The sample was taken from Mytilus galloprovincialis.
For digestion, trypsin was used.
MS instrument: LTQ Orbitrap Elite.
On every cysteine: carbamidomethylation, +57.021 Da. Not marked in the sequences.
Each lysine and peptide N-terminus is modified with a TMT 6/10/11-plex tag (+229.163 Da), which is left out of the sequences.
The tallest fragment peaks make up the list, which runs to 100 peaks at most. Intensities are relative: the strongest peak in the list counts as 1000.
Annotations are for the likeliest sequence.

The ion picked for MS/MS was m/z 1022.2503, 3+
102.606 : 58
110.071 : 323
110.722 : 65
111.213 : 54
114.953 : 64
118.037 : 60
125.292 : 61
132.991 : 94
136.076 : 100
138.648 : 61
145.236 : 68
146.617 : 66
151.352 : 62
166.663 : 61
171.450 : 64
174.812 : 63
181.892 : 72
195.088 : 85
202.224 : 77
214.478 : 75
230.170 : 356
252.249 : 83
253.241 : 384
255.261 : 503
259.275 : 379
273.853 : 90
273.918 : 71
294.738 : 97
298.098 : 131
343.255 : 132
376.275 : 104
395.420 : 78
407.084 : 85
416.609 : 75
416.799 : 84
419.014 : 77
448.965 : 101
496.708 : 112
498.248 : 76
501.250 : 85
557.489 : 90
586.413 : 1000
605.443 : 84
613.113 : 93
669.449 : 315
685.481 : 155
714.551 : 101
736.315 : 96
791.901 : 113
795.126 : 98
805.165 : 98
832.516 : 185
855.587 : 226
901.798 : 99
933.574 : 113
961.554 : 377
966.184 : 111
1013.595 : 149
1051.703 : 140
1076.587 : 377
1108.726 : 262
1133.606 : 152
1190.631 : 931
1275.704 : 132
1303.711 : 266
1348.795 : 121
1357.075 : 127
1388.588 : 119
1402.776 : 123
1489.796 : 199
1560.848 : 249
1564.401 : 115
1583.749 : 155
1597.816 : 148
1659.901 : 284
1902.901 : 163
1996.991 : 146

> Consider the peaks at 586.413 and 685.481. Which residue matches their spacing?
The gap amounts to 99.068; the matching residue is valine (V) at residue mass 99.068.

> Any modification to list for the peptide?
Yes, specifically deamidation on N8.

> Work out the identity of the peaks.
376.275 = y1 +K, 586.413 = y3 +PL, 685.481 = y4 +V, 855.587 = y6 +GL, 1051.703 = y8 +PV, 1108.726 = y9 +G, 343.255 = b1 +I, 669.449 = b5, 832.516 = b6 +Y, 961.554 = b7 +E, 1076.587 = b8 +N[+0.9840], 1133.606 = b9 +G, 1190.631 = b10 +G, 1303.711 = b11 +I, 1402.776 = b12 +V, 1489.796 = b13 +S, 1560.848 = b14 +A, 1659.901 = b15 +V, 1996.991 = b18-NH3, 195.088 = HG internal, 298.098 = CH internal, 110.071 = immonium H, 136.076 = immonium Y, 230.170 = tag ion

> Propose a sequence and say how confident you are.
{"IGVGIYEN[+0.9840]GGIVSAVCHGPVGLVPLK": "99%"}